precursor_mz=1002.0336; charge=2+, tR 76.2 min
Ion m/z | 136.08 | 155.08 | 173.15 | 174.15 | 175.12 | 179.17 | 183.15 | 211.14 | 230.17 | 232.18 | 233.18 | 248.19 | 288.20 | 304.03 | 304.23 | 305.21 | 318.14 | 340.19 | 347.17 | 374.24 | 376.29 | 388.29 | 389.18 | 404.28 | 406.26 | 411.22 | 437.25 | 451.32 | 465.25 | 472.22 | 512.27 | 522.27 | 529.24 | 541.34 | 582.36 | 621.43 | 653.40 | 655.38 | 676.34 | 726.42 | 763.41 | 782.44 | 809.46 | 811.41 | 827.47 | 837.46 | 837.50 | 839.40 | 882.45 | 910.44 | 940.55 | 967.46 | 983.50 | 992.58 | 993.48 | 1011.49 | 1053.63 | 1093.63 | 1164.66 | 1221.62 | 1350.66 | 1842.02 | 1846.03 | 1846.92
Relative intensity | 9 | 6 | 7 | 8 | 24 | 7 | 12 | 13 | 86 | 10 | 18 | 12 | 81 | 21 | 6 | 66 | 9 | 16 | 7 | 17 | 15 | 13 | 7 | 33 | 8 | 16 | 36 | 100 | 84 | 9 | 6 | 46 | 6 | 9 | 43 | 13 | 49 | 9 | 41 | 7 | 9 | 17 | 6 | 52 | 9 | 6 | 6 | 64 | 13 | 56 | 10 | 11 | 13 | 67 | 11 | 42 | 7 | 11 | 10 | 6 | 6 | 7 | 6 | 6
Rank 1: (+304.21)-C(+57.02)GPGYATPLEAMK(+304.21)
Confidence: confident
Mods: a TMTpro tag on the N-terminus, carbamidomethylation on C1 and a TMTpro tag on K13; Elemental formula: C76[13C]14H145N17[15N]4O25S2; Precursor error: +0.7 ppm; Matched intensity: 64%; Backbone bonds with an ion: 10 of 12; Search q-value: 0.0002; Species: Rattus norvegicus
Assignments: 136.08 [imm(Y)] | 155.08 [int. GP] | 183.15 [int. PL-CO] | 211.14 [int. PL] | 305.21 [intact tag] | 318.14 [int. PGY] | 340.19 [int. PLE] | 389.18 [int. PGYA] | 411.22 [int. PLEA] | 437.25 [a1+] | 451.32 [y1+] | 465.25 [b1+] | 522.27 [b2+] | 582.36 [y2+] | 653.40 [y3+] | 676.34 [b4+] | 782.44 [y4+] | 811.41 [a5+] | 839.40 [b5+] | 882.45 [a6+] | 910.44 [b6+] | 983.50 [a7+] | 992.58 [y6+] | 993.48 [b7-H2O+] | 1011.49 [b7+] | 1093.63 [y7+] | 1164.66 [y8+] | 1221.62 [b9+] | 1350.66 [b10+]

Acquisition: The sample originates from Rattus norvegicus. Experimental condition: strain: Wistar (RjHan:WI), male; material: liver; fraction: 1. Digestion: trypsin. Mass spectrometer: Q Exactive HF. Fragmentation method: HCD.